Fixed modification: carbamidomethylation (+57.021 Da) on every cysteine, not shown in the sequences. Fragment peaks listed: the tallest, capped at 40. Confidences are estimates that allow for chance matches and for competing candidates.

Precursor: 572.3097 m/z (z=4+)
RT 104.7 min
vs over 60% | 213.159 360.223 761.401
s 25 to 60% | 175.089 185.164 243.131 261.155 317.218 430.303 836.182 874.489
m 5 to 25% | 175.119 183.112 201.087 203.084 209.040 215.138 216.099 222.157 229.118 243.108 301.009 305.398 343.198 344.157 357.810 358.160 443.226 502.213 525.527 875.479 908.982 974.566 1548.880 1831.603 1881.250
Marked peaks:
| m/z | ion |
|---|---|
| 317.218 | y(3) +GIK |
| 430.303 | y(4) +L |
| 761.401 | y(7) +SED |
| 874.489 | y(8) +I |
| 203.084 | b(2) +AM |
| 175.089 | a(2) |
| 216.099 | internal-TGG |
| 243.108 | internal-GGQ |
| 344.157 | internal-TGGQ |
| 358.160 | internal-LED |
Putative peptide: AMLEDIAILTGGQVISEDLGIK [possible]
Precursor neutral mass: 2285.210 Da

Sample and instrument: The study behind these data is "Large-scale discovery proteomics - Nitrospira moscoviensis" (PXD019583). Sampled organism(s): Nitrospira moscoviensis. Experimental condition: run type: fraction series; strain: M-1; genome: NZ_CP011801.1; material: cells; medium: NOB mineral salts medium with nitrite; setting: membrane bioreactor, steady state; extract: soluble protein fraction, high pH reversed-phase fractionated; fraction: high pH fraction 6. Protein cleavage by trypsin. Instrument: Q Exactive.